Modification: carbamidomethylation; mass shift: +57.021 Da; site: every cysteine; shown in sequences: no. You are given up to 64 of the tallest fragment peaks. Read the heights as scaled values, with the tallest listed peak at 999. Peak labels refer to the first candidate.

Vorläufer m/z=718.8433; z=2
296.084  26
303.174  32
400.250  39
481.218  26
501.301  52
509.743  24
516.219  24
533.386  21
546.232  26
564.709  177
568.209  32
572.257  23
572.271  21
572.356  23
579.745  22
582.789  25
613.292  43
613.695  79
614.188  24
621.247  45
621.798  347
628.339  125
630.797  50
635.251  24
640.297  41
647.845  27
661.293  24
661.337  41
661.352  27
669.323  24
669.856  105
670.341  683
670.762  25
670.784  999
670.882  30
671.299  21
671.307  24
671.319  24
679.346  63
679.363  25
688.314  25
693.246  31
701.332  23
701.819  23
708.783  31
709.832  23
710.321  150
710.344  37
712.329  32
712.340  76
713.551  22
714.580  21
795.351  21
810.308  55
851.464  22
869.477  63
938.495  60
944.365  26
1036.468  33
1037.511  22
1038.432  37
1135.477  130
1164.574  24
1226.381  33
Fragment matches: 400.250 -> y(4)+; 501.301 -> y(5)+; 509.743 -> y(10)-H2O++; 568.209 -> b(5)+; 582.789 -> y(11)++; 669.856 -> precursor-H3PO4++; 709.832 -> precursor-H2O++; 710.321 -> precursor-NH3++; 851.464 -> y(9)-H2O+; 869.477 -> y(9)+; 938.495 -> y(10)-H3PO4+; 1036.468 -> y(10)+; 1164.574 -> y(11)+
Ranked matches:
#1 NGTKS(+79.97)PEAATPVGK - 90%
Modifications: phosphorylation on S5
Molecular formula: C57H98N17O24P
Calculated mass: 1435.6708 Da
Explained intensity: 14%
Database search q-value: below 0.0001
Protein's organism: Homo sapiens
Order taken from the database: N1-T3, P6-A9, P11-K14

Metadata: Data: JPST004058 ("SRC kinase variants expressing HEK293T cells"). Species: Homo sapiens. Recorded for this sample: strain: HEK293T; material: cell lysate; extract: TiO2 phosphopeptide enrichment; genotype: GFP only (control). The peptides result from digestion with trypsin.